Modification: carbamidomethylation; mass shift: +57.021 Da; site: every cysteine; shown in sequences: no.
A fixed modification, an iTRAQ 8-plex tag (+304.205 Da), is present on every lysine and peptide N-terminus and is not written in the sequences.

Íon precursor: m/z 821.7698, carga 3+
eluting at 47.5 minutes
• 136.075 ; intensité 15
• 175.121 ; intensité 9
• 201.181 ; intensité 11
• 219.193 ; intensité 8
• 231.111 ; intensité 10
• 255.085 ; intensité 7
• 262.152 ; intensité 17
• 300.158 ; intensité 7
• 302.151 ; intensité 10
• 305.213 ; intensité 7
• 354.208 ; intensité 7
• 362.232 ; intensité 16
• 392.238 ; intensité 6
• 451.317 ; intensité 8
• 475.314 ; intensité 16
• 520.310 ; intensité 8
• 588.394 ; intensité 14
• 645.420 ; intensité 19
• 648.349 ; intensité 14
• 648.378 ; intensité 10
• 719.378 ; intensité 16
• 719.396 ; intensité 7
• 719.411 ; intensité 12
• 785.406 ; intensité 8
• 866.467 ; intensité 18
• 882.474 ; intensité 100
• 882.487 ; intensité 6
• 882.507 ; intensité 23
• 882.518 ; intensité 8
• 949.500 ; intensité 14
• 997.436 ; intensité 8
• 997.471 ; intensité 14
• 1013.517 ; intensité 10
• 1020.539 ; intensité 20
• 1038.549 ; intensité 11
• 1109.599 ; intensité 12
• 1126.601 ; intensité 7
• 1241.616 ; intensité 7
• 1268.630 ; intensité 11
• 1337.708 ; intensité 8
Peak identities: y1 +R = 175.121 | y9 = 882.474 | y10 +M = 1013.517 | y11 +L = 1126.601 | y12 +D = 1241.616 | b1 +S = 392.238 | b2 +Q = 520.310 | b3 +Q = 648.349 | b4 +A = 719.396 | b5 +F = 866.467 | b7 +TA = 1038.549 | b8 +A = 1109.599 | b10 +LD = 1337.708 | y3-NH3 = 354.208 | b6-H2O = 949.500 | b7-H2O = 1020.539 | intact tag = 305.213
Putative peptide: SQQAFTAALDLMPGGVNSPVR (very high, 99%)
Mods: only the fixed ones | Share of listed intensity explained: 49% | Cleavages seen: 12 of 20

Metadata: The analysed material came from Arachis hypogaea. Sample conditions: run type: fraction series; material: shell; extract: high-pH reversed-phase peptide fraction; itraq channels: mixed treatment conditions. The digest was prepared with trypsin. Spectra were acquired on TripleTOF 5600.